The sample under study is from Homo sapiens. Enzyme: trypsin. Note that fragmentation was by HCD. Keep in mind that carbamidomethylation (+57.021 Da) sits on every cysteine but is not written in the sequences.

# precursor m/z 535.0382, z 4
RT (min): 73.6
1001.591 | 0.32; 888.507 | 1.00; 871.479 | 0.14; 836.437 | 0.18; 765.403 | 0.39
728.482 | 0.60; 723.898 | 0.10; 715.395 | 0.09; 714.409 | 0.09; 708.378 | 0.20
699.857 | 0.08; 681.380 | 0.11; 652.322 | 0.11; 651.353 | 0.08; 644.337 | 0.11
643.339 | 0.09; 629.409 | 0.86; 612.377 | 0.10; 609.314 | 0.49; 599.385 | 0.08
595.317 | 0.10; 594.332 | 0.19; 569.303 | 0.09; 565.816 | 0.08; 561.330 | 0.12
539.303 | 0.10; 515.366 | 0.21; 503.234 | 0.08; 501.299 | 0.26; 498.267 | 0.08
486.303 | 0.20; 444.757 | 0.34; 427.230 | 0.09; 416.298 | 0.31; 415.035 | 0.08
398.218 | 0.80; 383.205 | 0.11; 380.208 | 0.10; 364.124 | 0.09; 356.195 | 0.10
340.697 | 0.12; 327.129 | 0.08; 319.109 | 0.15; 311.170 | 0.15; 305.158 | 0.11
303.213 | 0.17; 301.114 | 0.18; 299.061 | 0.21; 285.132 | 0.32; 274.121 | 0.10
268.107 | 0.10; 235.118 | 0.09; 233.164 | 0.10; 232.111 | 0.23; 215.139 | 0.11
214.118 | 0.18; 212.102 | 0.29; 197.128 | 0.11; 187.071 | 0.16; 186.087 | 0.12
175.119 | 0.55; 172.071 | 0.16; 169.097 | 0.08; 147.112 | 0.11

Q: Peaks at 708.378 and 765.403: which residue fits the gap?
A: That is a gap of 57.025, so it matches glycine (G) (residue mass 57.021).

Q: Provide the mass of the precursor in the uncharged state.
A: 2136.124 Da, found by subtracting 1.00728 from the m/z and multiplying the difference by 4.

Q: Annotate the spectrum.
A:
mz,ion
888.507,y7+
629.409,y5+
398.218,b3+
728.482,y6+
175.119,y1+
609.314,b5+
765.403,b7+
444.757,y7++
1001.591,y8+
285.132,internal FH
416.298,y3+
212.102,internal PN
501.299,y8++
515.366,y4+
708.378,b6+
594.332,y10++
214.118,internal NV
301.114,internal NGE
836.437,b8+
303.213,y2+
187.071,internal GE
172.071,internal NG
311.170,internal PNV
871.479,y7-NH3+
186.087,internal AN
383.205,b7++
305.158,b5++
380.208,b3-H2O+
612.377,y5-NH3+
274.121,internal IC
233.164,a2+
235.118,internal HP
651.353,y11++
565.816,y9++

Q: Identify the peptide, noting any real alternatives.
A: IFHPNVGANGEICVNVLKR
How sure: almost certain
Runners-up: none found

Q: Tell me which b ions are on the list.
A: b3, b5, b6, b7 and b8.